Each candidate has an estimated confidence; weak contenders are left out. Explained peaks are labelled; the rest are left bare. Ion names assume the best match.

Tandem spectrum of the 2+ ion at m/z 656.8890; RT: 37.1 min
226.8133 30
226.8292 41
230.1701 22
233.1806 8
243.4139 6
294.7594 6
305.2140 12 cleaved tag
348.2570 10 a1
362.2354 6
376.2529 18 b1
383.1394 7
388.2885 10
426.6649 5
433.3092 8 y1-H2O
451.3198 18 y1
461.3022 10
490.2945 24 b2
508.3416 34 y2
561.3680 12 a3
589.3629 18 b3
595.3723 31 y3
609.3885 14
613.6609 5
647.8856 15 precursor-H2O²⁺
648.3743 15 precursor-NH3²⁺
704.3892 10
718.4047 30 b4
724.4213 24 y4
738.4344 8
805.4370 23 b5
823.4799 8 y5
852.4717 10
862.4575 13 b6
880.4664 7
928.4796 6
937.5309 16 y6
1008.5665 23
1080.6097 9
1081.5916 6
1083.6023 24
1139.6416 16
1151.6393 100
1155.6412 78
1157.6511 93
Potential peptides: {"[TMTpro]-ANVESGK[TMTpro]": "confident"}
Formula: C44[13C]14H99N11[15N]4O18
Error: -0.7 ppm
Explained intensity: 37%
Backbone bonds with an ion: 6 of 6
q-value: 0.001
Measured neutral mass: 1311.763 Da
Looks chimeric with: [TMTpro]-GVNETGK[TMTpro]/2 at m/z 656.89, with 461.3022 is b2, 609.3885 is y3, 704.3892 is b4, 738.4344 is y4, 852.4717 is y5

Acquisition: Peptides were generated by digestion with trypsin. Acquisition was done on Orbitrap Fusion Lumos.